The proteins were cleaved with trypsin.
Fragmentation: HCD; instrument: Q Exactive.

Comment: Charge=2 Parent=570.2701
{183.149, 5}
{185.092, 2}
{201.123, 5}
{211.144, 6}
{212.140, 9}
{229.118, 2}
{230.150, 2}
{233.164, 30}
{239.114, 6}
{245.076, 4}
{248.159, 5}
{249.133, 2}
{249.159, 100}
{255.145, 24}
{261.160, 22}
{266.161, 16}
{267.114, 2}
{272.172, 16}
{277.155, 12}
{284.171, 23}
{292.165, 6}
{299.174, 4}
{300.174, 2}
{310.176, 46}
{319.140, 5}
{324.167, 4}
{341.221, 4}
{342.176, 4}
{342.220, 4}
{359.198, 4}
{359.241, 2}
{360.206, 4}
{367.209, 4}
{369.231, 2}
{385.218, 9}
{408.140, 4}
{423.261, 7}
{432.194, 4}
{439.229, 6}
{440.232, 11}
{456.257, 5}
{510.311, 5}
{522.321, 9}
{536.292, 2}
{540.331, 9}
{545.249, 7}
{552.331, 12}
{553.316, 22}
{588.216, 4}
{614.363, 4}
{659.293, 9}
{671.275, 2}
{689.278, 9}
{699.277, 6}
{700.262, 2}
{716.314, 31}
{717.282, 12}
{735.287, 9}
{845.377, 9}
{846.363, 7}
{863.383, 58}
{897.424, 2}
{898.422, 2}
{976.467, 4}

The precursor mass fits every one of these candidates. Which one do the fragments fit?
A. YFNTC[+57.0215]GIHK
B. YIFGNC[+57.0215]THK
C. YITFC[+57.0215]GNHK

The peptide is YIFGNC[+57.0215]THK (B).

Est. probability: 0.99
Ions assigned: [(233.164, "IF-CO internal"), (239.114, "TH internal"), (249.159, "a2"), (261.160, "IF internal"), (266.161, "y2-H2O"), (277.155, "b2"), (284.171, "y2"), (319.140, "FGN internal"), (367.209, "y3-H2O"), (385.218, "y3"), (432.194, "y7(2+)"), (545.249, "y4"), (659.293, "y5"), (716.314, "y6"), (845.377, "y7-H2O"), (846.363, "y7-NH3"), (863.383, "y7"), (976.467, "y8")]